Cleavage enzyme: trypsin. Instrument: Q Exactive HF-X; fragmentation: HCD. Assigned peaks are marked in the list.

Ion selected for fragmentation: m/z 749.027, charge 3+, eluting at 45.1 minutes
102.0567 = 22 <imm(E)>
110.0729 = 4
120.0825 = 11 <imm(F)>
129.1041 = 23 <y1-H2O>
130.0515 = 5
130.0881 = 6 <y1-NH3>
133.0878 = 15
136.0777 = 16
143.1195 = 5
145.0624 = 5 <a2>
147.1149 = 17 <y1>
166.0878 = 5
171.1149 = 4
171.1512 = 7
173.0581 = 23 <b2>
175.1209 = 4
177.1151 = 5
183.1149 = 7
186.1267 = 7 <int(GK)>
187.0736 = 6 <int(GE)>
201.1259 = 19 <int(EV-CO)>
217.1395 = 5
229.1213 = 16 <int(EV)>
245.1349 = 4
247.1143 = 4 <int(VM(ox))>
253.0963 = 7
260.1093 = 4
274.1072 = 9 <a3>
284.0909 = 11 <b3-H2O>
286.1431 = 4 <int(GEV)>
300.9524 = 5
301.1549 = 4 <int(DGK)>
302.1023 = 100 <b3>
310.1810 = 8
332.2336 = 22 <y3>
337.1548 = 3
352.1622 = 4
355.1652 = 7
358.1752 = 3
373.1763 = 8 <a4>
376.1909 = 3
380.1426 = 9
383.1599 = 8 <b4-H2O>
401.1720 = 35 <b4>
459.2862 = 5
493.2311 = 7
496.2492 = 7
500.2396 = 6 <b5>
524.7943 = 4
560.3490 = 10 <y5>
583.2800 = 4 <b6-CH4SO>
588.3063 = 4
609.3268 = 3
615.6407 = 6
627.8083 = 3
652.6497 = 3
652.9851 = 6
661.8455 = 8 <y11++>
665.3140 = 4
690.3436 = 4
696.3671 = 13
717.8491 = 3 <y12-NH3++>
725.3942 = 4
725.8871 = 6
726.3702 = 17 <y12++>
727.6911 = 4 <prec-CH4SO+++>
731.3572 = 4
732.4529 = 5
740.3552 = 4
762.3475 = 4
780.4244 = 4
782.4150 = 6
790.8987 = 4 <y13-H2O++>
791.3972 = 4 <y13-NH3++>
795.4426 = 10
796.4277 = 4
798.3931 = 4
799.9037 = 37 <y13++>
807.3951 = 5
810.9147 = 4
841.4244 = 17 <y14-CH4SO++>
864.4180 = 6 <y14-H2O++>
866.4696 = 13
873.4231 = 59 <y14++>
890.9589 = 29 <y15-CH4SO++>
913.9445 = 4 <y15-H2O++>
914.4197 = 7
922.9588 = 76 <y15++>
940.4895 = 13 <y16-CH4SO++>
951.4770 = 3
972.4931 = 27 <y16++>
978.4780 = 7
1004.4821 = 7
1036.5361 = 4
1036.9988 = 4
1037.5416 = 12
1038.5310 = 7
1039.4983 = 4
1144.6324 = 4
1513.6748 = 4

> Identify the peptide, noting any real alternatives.
* DGEVVM(ox)FENTRFEDIDGKK | 99%

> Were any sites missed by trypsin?
It contains 2, located after R11 and K18.